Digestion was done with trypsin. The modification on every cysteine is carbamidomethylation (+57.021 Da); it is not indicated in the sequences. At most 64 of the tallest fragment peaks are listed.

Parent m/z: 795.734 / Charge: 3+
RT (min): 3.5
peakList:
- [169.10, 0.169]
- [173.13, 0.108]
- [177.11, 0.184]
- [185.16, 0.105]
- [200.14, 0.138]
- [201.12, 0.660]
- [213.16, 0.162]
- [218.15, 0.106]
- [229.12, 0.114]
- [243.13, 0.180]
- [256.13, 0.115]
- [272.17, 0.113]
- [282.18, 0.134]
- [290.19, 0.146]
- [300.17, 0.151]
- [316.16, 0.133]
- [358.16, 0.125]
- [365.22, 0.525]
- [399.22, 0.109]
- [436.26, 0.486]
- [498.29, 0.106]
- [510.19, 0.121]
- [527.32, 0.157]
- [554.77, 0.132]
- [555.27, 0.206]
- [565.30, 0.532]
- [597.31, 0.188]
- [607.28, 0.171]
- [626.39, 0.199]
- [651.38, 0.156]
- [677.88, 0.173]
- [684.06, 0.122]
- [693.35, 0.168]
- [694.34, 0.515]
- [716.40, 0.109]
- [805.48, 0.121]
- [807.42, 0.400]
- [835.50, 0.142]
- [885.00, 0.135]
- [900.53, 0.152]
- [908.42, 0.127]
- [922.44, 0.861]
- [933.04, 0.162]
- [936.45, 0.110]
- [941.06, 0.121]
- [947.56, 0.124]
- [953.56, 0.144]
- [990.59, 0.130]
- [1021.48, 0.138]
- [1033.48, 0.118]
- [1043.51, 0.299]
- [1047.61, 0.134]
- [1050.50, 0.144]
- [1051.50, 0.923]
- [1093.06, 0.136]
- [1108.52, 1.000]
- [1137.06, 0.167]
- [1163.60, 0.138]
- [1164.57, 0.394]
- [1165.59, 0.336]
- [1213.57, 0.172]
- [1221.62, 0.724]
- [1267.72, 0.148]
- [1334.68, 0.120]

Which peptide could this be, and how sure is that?
LSVGIEHEQDLLEDLEQ(deam)AFAK
Confidence in the match: 0.99

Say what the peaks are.
173.13 (a2) | 200.14 (y2-H2O) | 201.12 (b2) | 218.15 (y2) | 229.12 (int(DL)) | 243.13 (int(IE)) | 282.18 (b3-H2O) | 358.16 (int(LED)) | 365.22 (y3) | 399.22 (int(VGIE)) | 436.26 (y4) | 510.19 (int(HEQD)) | 554.77 (b10^2) | 565.30 (y5) | 694.34 (y6) | 807.42 (y7) | 922.44 (y8) | 1033.48 (y9-H2O) | 1043.51 (y18^2) | 1051.50 (y9) | 1108.52 (b10) | 1164.57 (y10) | 1221.62 (b11) | 1334.68 (b12)

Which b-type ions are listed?
b2, b10, b11 and b12.